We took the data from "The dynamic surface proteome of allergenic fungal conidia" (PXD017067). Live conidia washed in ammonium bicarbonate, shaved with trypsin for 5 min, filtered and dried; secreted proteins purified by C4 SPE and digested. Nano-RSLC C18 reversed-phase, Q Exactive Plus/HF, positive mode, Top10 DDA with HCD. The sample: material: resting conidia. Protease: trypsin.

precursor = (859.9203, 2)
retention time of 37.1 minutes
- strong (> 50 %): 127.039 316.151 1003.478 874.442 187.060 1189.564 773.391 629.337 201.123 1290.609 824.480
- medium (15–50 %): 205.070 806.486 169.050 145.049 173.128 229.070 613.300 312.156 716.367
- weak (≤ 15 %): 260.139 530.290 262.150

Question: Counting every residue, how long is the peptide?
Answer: 16 residues.

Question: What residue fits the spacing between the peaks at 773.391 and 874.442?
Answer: The interval measures 101.051 and matches threonine (T), residue mass 101.048.

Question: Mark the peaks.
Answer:
173.128,a_2
201.123,b_2
262.150,y_2
316.151,b_3
530.290,b_5
629.337,y_6
716.367,b_6
773.391,y_8
874.442,y_9
1003.478,b_9
1189.564,y_11
1290.609,y_12

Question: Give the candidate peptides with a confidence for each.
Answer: SLDLTWETGSPNGVSR
Assignment confidence: very high

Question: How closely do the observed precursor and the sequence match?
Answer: The theoretical m/z is 859.9208, which gives an error of -0.6 ppm.

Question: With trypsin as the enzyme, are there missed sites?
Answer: No.